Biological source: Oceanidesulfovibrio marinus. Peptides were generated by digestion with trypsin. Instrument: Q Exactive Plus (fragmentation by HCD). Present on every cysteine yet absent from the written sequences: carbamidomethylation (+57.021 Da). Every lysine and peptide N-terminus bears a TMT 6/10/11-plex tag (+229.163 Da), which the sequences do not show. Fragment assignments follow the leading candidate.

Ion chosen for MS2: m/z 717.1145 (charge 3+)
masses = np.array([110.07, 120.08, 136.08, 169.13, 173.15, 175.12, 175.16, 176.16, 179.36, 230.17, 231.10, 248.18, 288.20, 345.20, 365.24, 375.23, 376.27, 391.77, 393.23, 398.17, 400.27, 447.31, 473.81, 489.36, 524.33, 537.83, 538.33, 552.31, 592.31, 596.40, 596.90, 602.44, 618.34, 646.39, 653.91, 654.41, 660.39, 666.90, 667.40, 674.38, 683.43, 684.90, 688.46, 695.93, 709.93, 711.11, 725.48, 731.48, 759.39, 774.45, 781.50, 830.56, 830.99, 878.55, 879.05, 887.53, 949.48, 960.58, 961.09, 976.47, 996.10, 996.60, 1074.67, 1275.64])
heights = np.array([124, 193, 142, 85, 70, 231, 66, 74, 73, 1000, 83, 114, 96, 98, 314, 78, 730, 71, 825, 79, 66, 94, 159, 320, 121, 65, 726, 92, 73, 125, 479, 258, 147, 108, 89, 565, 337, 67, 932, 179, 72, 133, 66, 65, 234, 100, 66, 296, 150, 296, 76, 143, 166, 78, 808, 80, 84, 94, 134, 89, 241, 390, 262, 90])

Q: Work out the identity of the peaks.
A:
- F immonium, 120.08
- Y immonium, 136.08
- intact tag, 230.17
- a1, 365.24
- y1, 376.27
- b1, 393.23
- b4^2, 473.81
- y2, 489.36
- b5^2, 538.33
- y3, 602.44
- b7^2, 660.39
- int(PVKE), 683.43
- b8^2, 709.93
- p-18^3, 711.11
- y4, 731.48
- b9^2, 774.45
- y5, 830.56
- b10^2, 830.99
- y11^2, 879.05
- b11^2, 887.53
- y7, 1074.67

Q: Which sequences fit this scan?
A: {"YPVKEPFVELLK": "99%"}

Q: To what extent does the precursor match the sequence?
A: From the calculated m/z, 717.1128, an error of +2.3 ppm follows.

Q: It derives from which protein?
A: Peptidase M16 (E8L03_09480, A0ABX6NEW2), residues 77 to 88; the same sequence is also encoded elsewhere (other genes: 1).

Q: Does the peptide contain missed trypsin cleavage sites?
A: The number of missed sites is 1: after K4.